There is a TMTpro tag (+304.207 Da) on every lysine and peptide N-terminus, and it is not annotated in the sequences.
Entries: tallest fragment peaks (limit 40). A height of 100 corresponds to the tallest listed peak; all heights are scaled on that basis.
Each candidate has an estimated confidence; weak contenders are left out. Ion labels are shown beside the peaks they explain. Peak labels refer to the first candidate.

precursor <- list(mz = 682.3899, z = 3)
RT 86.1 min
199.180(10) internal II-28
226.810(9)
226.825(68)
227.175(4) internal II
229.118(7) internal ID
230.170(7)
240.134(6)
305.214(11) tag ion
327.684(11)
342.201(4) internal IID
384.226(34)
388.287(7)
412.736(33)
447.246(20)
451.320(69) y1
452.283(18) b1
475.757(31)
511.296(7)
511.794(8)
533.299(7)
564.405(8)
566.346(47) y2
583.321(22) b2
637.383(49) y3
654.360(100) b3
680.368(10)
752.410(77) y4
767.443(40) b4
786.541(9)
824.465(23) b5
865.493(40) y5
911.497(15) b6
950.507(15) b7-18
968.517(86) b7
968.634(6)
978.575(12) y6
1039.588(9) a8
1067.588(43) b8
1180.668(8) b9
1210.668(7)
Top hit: FMALGSGVIIDADK
Estimated probability: 99%
Not ruled out: none
Precursor mass error: -2.2 ppm
Matched intensity: 71%
Bonds covered: 13 of 13
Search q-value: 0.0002
Order taken from the database: none

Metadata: Protein cleavage by trypsin. The mass spectrometer used for acquisition was Orbitrap Fusion Lumos.